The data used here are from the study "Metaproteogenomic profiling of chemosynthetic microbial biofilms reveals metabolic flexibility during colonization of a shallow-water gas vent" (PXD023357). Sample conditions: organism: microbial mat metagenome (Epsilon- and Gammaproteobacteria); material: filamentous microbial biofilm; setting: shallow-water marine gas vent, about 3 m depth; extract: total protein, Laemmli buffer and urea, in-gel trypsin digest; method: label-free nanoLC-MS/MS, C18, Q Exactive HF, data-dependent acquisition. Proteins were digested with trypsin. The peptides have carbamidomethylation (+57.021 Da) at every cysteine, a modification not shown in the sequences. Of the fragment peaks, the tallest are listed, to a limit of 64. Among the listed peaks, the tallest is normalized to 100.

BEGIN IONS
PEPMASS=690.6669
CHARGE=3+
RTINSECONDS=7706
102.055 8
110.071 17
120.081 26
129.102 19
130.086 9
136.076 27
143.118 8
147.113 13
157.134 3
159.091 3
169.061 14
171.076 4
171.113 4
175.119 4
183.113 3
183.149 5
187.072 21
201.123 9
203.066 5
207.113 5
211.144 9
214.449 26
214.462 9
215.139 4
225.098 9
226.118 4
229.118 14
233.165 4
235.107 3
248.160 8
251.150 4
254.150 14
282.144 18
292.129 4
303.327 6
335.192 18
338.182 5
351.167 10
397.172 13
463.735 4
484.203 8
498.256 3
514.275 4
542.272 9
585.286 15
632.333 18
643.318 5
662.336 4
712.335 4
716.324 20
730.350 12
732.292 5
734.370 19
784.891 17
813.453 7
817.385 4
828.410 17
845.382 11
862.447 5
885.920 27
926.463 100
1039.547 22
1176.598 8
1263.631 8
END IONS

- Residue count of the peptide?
  Peptide length = 19 residues.

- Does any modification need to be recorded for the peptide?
  None to report.

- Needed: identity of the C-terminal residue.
  K, lysine.

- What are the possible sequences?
  EGLDSTGFSHLPIMSYSTK, 99%

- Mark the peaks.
  a1 = 102.055 | Imm-H = 110.071 | Imm-F = 120.081 | y1-H2O = 129.102 | y1-NH3 = 130.086 | Imm-Y = 136.076 | int(GL-CO) = 143.118 | y1 = 147.113 | y3-H2O²⁺ = 159.091 | b2-H2O = 169.061 | int(GL) = 171.113 | int(LP-CO) = 183.149 | b2 = 187.072 | int(LD-CO) = 201.123 | int(DS) = 203.066 | int(FS-CO) = 207.113 | int(LP) = 211.144 | int(SH) = 225.098 | int(LD) = 229.118 | int(FS) = 235.107 | y2 = 248.160 | int(HL) = 251.150 | b3-H2O = 282.144 | int(GFS) = 292.129 | y3 = 335.192 | int(SHL) = 338.182 | b4-H2O = 397.172 | y8²⁺ = 463.735 | b5-H2O = 484.203 | y4 = 498.256 | y5 = 585.286 | y6 = 716.324 | y13²⁺ = 734.370 | y14²⁺ = 784.891 | y15²⁺ = 828.410 | y16²⁺ = 885.920 | y8 = 926.463 | y9 = 1039.547 | y10 = 1176.598 | y11 = 1263.631

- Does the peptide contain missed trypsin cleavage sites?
  The peptide contains none.

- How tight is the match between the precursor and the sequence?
  From the calculated m/z, 690.6665, an error of +0.6 ppm follows.

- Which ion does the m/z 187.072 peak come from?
  At m/z 187.072 the ion is b2, which denotes the first 2 residues (EG), charge 1+.

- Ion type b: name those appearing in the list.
  b2.